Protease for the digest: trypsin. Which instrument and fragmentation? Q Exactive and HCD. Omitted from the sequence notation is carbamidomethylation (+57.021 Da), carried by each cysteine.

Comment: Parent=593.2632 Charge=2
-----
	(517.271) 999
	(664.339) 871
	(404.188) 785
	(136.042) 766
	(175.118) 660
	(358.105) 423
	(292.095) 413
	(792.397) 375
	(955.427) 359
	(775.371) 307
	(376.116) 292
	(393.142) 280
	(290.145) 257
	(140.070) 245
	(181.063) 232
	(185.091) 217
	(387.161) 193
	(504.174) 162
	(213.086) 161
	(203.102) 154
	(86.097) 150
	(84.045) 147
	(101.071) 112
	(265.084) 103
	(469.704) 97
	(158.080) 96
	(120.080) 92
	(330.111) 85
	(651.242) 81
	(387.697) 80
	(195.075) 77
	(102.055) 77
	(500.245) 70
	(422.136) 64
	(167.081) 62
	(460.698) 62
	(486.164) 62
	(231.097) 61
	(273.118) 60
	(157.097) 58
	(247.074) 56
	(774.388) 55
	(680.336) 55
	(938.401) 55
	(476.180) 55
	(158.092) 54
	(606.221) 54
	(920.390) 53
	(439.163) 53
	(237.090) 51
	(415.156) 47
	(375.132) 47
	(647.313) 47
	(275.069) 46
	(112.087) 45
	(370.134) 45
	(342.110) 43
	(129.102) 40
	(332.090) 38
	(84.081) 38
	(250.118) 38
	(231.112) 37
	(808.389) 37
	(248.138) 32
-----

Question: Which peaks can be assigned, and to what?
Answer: 175.118 (y1 +R) | 290.145 (y2 +D) | 404.188 (y3 +N) | 517.271 (y4 +L) | 664.339 (y5 +F) | 792.397 (y6 +Q) | 955.427 (y7 +M[Dioxidation]) | 231.097 (b2 +ET) | 158.092 (y1-NH3) | 273.118 (y2-NH3) | 387.161 (y3-NH3) | 500.245 (y4-NH3) | 647.313 (y5-NH3) | 774.388 (y6-H2O) | 775.371 (y6-NH3) | 387.697 (y6-H2O 2+) | 938.401 (y7-NH3) | 469.704 (y7-NH3 2+) | 213.086 (b2-H2O) | 376.116 (b3-H2O) | 504.174 (b4-H2O) | 651.242 (b5-H2O) | 102.055 (a1) | 203.102 (a2) | 237.090 (int(TM[Dioxidation]-CO)) | 247.074 (int(TM[Dioxidation]-H2O)) | 265.084 (int(TM[Dioxidation])) | 292.095 (int(M[Dioxidation]Q)) | 375.132 (int(TM[Dioxidation]Q-H2O)) | 393.142 (int(TM[Dioxidation]Q)) | 439.163 (int(M[Dioxidation]QF)) | 84.045 (immonium E-H2O) | 86.097 (immonium L/I) | 101.071 (immonium Q) | 112.087 (immonium R-NH3) | 120.080 (immonium F)

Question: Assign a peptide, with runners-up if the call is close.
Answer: ETM[Dioxidation]QFLNDR
Reliability: 90%

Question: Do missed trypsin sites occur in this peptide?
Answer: No, none.

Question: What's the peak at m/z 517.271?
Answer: m/z 517.271 is identified as y4, representing the last 4 residues (LNDR), charge 1+.